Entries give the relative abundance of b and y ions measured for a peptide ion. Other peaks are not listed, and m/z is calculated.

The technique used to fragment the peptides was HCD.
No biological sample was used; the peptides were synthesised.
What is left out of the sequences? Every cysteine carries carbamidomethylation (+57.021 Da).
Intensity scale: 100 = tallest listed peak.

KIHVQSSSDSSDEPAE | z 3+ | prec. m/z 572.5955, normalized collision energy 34
148.060 = 100 y1
219.098 = 35 y2
242.186 = 4 b2
303.690 = 1 b5++
316.150 = 90 y3
347.206 = 1 b6++
379.245 = 14 b3
390.722 = 1 b7++
434.238 = 2 b8++
445.193 = 1 y4
478.314 = 16 b4
491.751 = 19 b9++
535.267 = 15 b10++
578.783 = 6 b11++
606.372 = 10 b5
636.297 = 44 b12++
693.404 = 4 b6
700.818 = 27 b13++
749.344 = 2 b14++
780.436 = 3 b7
784.863 = 2 b15++
867.468 = 3 b8
982.495 = 6 b9
1069.527 = 3 b10
1156.559 = 2 b11
1271.586 = 4 b12

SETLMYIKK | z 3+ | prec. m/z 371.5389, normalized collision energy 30
147.113 = 34 y1
194.650 = 2 y3++
217.082 = 45 b2
275.208 = 74 y2
276.181 = 4 y4++
318.130 = 13 b3
341.701 = 7 y5++
388.292 = 33 y3
398.243 = 10 y6++
431.214 = 3 b4
448.767 = 6 y7++
551.355 = 62 y4
682.396 = 100 y5
795.480 = 12 y6

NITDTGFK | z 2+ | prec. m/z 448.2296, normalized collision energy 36
147.113 = 57 y1
228.134 = 12 b2
294.181 = 43 y2
329.182 = 1 b3
334.666 = 1 y6++
351.203 = 48 y3
452.250 = 100 y4
567.277 = 31 y5
668.325 = 81 y6
781.409 = 3 y7

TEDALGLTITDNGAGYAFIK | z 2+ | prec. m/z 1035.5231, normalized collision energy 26
147.113 = 11 y1
231.098 = 12 b2
260.197 = 12 y2
346.124 = 31 b3
407.265 = 20 y3
417.162 = 53 b4
478.302 = 16 y4
530.246 = 23 b5
587.267 = 23 b6
641.366 = 7 y5
698.387 = 20 y6
700.351 = 34 b7
769.424 = 5 y7
801.399 = 20 b8
826.446 = 17 y8
827.446 = 11 y16++
914.483 = 5 b9
940.489 = 24 y9
1015.531 = 3 b10
1055.516 = 29 y10
1156.563 = 98 y11
1269.647 = 55 y12
1370.695 = 100 y13
1483.779 = 22 y14
1540.801 = 75 y15
1653.885 = 8 y16

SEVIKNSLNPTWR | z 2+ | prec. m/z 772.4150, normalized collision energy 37
175.119 = 13 y1
217.082 = 100 b2
316.150 = 62 b3
361.198 = 5 y2
429.234 = 3 b4
462.246 = 2 y3
558.301 = 13 y9++
559.299 = 30 y4
614.844 = 3 y10++
664.378 = 1 y11++
671.372 = 4 b6
673.342 = 17 y5
758.404 = 1 b7
786.426 = 13 y6
873.458 = 35 y7
987.501 = 83 y8
1115.596 = 49 y9
1228.680 = 18 y10
1327.748 = 2 y11

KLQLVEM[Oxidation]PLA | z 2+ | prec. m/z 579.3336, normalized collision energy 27
203.139 = 2 y2
242.186 = 3 b2
300.192 = 48 y3
356.224 = 3 b6++
370.245 = 8 b3
429.741 = 51 b7++
447.227 = 5 y4
478.268 = 9 b8++
483.329 = 7 b4
534.810 = 3 b9++
576.270 = 4 y5
582.397 = 21 b5
675.338 = 1 y6
711.440 = 18 b6
788.422 = 1 y7
858.475 = 100 b7
955.528 = 1 b8

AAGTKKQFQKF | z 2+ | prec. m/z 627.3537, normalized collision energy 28
143.081 = 4 b2
200.103 = 2 b3
294.181 = 18 y2
301.151 = 3 b4
422.240 = 3 y3
429.246 = 1 b5
477.282 = 2 y7++
480.767 = 4 b9++
527.806 = 4 y8++
544.814 = 100 b10++
556.317 = 15 y9++
557.341 = 5 b6
569.308 = 2 y4
591.835 = 5 y10++
685.399 = 3 b7
697.367 = 3 y5
825.462 = 6 y6
832.468 = 6 b8
953.557 = 4 y7
960.526 = 17 b9
1111.626 = 3 y9

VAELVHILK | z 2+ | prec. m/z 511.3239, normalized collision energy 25
147.113 = 18 y1
171.113 = 77 b2
255.674 = 1 y4++
260.197 = 12 y2
300.155 = 35 b3
305.208 = 1 y5++
361.750 = 3 y6++
373.281 = 10 y3
381.729 = 1 b7++
413.239 = 16 b4
426.271 = 36 y7++
438.271 = 1 b8++
461.790 = 72 y8++
510.340 = 35 y4
512.308 = 6 b5
609.408 = 41 y5
649.367 = 8 b6
722.492 = 44 y6
762.451 = 12 b7
851.535 = 100 y7
875.535 = 14 b8
922.572 = 47 y8

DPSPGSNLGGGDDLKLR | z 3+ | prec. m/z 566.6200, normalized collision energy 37
175.119 = 41 y1
213.087 = 47 b2
265.195 = 12 y4++
288.203 = 21 y2
300.119 = 34 b3
322.708 = 7 y5++
380.222 = 4 y6++
397.172 = 1 b4
408.732 = 6 y7++
416.298 = 22 y3
437.243 = 14 y8++
454.193 = 1 b5
465.754 = 28 y9++
522.296 = 10 y10++
529.382 = 33 y4
541.225 = 1 b6
579.317 = 3 y11++
622.833 = 3 y12++
644.409 = 24 y5
651.344 = 9 y13++
655.268 = 9 b7
699.870 = 39 y14++
743.386 = 6 y15++
759.436 = 7 y6
816.457 = 15 y7
873.479 = 33 y8
930.500 = 100 y9
1043.584 = 15 y10
1157.627 = 6 y11
1244.659 = 2 y12
1301.681 = 5 y13

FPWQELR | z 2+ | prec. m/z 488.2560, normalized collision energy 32
175.119 = 10 y1
245.128 = 9 b2
288.203 = 22 y2
366.195 = 4 y5++
414.722 = 100 y6++
417.246 = 13 y3
431.208 = 2 b3
545.304 = 59 y4
559.266 = 1 b4
688.309 = 1 b5
731.383 = 90 y5
801.393 = 1 b6
828.436 = 23 y6

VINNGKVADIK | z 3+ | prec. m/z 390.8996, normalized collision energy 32
147.113 = 73 y1
213.160 = 7 b2
260.197 = 100 y2
273.168 = 1 y5++
327.203 = 1 b3
365.727 = 2 y7++
375.224 = 6 y3
422.748 = 8 y8++
446.261 = 16 y4
456.251 = 1 b9++
479.769 = 15 y9++
498.267 = 1 b5
536.311 = 7 y10++
545.329 = 25 y5
626.362 = 4 b6
673.424 = 4 y6
730.446 = 17 y7
844.489 = 9 y8
958.532 = 5 y9

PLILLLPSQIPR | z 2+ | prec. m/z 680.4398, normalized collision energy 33
175.119 = 9 y1
211.144 = 100 b2
272.172 = 9 y2
324.228 = 54 b3
437.312 = 33 b4
550.396 = 25 b5
663.480 = 4 b6
697.399 = 93 y6
810.483 = 51 y7
923.567 = 44 y8
1036.651 = 35 y9
1149.735 = 18 y10

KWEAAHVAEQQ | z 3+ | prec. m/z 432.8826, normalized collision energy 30
147.076 = 47 y1
258.134 = 1 b4++
315.182 = 3 b2
362.182 = 100 b6++
411.716 = 50 b7++
444.224 = 3 b3
447.235 = 88 b8++
511.756 = 43 b9++
515.261 = 2 b4
575.786 = 15 b10++
586.298 = 18 b5
723.357 = 32 b6
822.426 = 12 b7
893.463 = 4 b8
1022.505 = 7 b9

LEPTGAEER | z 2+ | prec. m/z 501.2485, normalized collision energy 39
175.119 = 33 y1
243.134 = 21 b2
304.162 = 23 y2
331.659 = 3 y6++
380.185 = 31 y7++
433.204 = 10 y3
504.241 = 7 y4
561.263 = 74 y5
662.310 = 100 y6
759.363 = 95 y7